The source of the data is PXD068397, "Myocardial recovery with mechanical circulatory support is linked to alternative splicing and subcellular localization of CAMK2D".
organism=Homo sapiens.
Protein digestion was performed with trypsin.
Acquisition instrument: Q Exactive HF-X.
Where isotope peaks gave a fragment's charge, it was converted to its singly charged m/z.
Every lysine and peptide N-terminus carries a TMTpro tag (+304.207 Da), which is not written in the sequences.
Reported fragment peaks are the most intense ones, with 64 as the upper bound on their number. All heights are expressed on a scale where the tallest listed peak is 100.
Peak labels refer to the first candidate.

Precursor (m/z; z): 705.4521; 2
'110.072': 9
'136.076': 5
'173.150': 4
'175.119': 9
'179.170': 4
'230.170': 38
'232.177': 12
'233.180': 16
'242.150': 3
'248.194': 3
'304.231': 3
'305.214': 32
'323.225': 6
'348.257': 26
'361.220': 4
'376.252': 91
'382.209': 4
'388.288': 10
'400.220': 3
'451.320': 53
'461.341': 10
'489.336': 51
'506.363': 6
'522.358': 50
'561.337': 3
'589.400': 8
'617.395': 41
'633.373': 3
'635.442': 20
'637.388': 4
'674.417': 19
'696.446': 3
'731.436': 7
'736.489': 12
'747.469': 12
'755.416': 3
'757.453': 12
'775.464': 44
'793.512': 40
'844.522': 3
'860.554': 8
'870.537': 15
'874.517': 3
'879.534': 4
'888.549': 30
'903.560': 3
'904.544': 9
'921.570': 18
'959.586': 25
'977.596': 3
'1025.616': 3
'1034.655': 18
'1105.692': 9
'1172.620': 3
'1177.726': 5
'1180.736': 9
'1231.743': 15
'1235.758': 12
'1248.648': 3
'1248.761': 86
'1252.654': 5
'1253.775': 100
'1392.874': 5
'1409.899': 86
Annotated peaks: 451.320 is y1+ | 522.358 is y2+ | 635.442 is y3+ | 736.489 is y4+ | 793.512 is y5+ | 921.570 is y6+ | 1034.655 is y7+ | 376.252 is b1+ | 489.336 is b2+ | 617.395 is b3+ | 674.417 is b4+ | 775.464 is b5+ | 888.549 is b6+ | 959.586 is b7+ | 903.560 is y6-H2O+ | 904.544 is y6-NH3+ | 757.453 is b5-H2O+ | 870.537 is b6-H2O+ | 348.257 is a1+ | 461.341 is a2+ | 589.400 is a3+ | 747.469 is a5+ | 860.554 is a6+ | 696.446 is precursor-H2O++ | 1409.899 is precursor+ | 242.150 is int. LQ | 400.220 is int. LQGT | 305.214 is intact tag
Matches: {"ALQGTIAK": "99%"}
Modified residues: only the fixed ones
Calculated monoisotopic mass: 1408.8899 Da
Explained intensity: 64%
Neutral mass: 1408.890 Da
Residues the ladder does not order: none